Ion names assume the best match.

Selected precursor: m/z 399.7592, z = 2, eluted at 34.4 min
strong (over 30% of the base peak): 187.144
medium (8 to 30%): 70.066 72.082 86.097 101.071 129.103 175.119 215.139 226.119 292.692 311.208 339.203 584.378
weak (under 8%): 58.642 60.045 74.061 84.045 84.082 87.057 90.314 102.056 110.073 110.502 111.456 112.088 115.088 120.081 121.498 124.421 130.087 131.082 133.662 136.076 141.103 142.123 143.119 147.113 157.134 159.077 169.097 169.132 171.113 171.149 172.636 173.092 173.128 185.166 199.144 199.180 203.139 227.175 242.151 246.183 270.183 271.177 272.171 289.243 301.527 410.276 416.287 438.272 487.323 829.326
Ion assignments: {"147.113": "y1", "246.183": "y2", "416.287": "y4", "487.323": "y5", "584.378": "y6", "292.692": "y6(2+)", "215.139": "b2", "129.103": "y1-H2O", "130.087": "y1-NH3", "74.061": "a1", "187.144": "a2", "141.103": "internal PA-CO", "143.119": "internal GL-CO", "169.097": "internal PA", "171.113": "internal GL", "226.119": "internal PAG", "242.151": "internal AGL", "270.183": "internal GLV", "339.203": "internal LPAG", "438.272": "internal PAGLV", "70.066": "imm P", "72.082": "imm V", "84.082": "imm K-NH3", "86.097": "imm L/I"}
Peptide call: TLPAGLVK (prob. 0.98)
Mods: none; Elemental formula: C37H67N9O10; Calculated mass: 797.5011 Da; Error: +3.4 ppm; Share of listed intensity explained: 73%; Measured neutral mass: 797.504 Da; Stretches of unproven order: T1-L2, G5-L6

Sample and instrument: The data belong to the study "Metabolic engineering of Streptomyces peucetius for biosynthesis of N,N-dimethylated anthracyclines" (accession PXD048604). Derived from Streptomyces peucetius subsp. caesius. The enzyme used for digestion was trypsin. The measurements used Q Exactive HF as the mass spectrometer and HCD for fragmentation.